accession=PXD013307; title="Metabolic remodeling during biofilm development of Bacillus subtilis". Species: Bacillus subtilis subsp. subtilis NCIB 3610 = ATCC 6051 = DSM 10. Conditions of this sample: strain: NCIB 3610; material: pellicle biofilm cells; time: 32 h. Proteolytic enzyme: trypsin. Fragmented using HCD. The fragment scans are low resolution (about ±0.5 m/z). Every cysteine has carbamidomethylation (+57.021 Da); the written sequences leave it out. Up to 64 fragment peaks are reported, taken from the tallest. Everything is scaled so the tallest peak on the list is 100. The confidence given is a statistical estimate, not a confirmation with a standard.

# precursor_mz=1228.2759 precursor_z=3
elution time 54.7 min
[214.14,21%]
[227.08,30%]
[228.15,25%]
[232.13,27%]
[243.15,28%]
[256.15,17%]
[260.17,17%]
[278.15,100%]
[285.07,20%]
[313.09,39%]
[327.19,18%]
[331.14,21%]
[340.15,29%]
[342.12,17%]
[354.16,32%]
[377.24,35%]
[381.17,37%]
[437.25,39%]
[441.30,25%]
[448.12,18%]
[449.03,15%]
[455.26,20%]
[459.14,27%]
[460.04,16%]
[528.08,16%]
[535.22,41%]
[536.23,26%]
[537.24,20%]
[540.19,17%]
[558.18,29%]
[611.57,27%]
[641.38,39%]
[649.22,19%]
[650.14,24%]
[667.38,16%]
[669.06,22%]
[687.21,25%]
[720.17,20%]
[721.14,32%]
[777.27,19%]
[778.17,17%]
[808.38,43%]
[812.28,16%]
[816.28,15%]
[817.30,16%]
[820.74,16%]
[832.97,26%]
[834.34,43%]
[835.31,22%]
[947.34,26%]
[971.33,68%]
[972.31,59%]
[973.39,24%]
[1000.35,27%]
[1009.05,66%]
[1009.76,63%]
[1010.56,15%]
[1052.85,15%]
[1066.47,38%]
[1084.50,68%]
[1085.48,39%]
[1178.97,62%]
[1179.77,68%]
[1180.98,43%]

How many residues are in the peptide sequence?
It has 34 residues.

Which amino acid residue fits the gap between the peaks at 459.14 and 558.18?
The gap amounts to 99.04; the matching residue is valine (V) at residue mass 99.07.

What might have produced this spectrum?
#1 SGSVQVEFLHQDPELPAGQTVLEHIYSGESAVMK - 99%

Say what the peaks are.
b3 (232.13); y2 (278.15); b4-H2O (313.09); b4 (331.14); y3 (377.24); y4 (448.12); b5 (459.14); y5 (535.22); b6-H2O (540.19); b6 (558.18); b7 (687.21); y7 (721.14); b14(2+) (777.27); y8 (808.38); b8-H2O (816.28); b8-NH3 (817.30); b8 (834.34); b8 M+1 (835.31); b9 (947.34); y9 (971.33); y19(2+) (1009.05); b10-H2O or y10-H2O (1066.47); y10 or b10 (1084.50); y22(2+) (1178.97); b33(3+) (1179.77)